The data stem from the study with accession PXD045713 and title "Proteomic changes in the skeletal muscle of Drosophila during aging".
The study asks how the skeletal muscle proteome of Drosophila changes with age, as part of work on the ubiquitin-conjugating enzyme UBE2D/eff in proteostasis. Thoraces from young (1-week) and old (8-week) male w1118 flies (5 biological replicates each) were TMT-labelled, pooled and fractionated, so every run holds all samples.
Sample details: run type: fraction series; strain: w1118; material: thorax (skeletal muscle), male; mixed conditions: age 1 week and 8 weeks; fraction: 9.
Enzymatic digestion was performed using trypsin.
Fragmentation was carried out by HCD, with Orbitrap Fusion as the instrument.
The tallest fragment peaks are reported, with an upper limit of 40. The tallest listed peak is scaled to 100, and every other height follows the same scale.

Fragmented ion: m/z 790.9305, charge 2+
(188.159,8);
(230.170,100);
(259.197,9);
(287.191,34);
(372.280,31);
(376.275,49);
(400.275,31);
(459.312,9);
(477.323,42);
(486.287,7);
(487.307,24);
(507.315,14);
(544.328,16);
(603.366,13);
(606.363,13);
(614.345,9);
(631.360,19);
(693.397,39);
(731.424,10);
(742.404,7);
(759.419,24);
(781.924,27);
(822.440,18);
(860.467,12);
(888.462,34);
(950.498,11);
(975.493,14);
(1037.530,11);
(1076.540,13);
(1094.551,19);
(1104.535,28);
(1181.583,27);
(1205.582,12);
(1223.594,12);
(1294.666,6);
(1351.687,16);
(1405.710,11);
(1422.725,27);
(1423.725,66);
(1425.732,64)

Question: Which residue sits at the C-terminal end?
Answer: K = lysine.

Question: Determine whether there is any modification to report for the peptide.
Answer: Yes, record a TMT 6/10/11-plex tag on the N-terminus and a TMT 6/10/11-plex tag on K11.

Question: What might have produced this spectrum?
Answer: (+229.16)-GLSGSQESETK(+229.16)
Estimated probability: 99%

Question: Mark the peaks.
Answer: tag ion (230.170) | a_1 (259.197) | b_1 (287.191) | a_2 (372.280) | y_1 (376.275) | b_2 (400.275) | a_3 (459.312) | y_2 (477.323) | b_3 (487.307) | b_4 (544.328) | a_5 (603.366) | y_3 (606.363) | b_5 (631.360) | y_4 (693.397) | a_6 (731.424) | b_6 (759.419) | prec-H2O^2 (781.924) | y_5 (822.440) | a_7 (860.467) | b_7 (888.462) | y_6 (950.498) | b_8 (975.493) | y_7 (1037.530) | y_8-H2O (1076.540) | y_8 (1094.551) | b_9 (1104.535) | y_9 (1181.583) | b_10 (1205.582) | y_10 (1294.666)

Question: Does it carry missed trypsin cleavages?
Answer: Count: 0.

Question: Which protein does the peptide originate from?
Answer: Protein phosphatase 1 regulatory subunit 12B (Mbs, M9NEB2), residues 870 to 880; number of other genes with the same peptide: 1.

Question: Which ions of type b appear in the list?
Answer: b1, b2, b3, b4, b5, b6, b7, b8, b9 and b10.